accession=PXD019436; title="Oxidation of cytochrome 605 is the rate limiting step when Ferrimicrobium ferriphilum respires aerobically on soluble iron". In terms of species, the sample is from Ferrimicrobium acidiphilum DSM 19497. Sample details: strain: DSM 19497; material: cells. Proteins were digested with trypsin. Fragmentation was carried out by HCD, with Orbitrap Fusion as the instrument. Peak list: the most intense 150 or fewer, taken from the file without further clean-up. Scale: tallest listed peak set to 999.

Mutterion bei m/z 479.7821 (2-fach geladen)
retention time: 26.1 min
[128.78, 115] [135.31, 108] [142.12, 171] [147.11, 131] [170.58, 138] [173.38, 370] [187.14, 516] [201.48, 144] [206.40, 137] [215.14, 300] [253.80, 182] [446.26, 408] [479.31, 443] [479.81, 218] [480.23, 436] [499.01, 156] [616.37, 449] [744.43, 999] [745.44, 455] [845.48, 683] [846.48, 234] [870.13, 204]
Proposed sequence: LTGAGILDAK (0.99)
Mods: none | Monoisotopic mass: 957.5495 Da | Mass error: +0.2 ppm | Intensity explained: 60% | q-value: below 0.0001 | Protein: Elongation factor Ts (tsf, A0A0D8FVW0) | Protein positions: 15-24 | Organism: Ferrimicrobium acidiphilum
Matched peaks: {"147.11": "y_1", "446.26": "y_4", "616.37": "y_6", "744.43": "y_8", "845.48": "y_9", "215.14": "b_2", "187.14": "a_2", "745.44": "y_8 13C", "846.48": "y_9 13C"}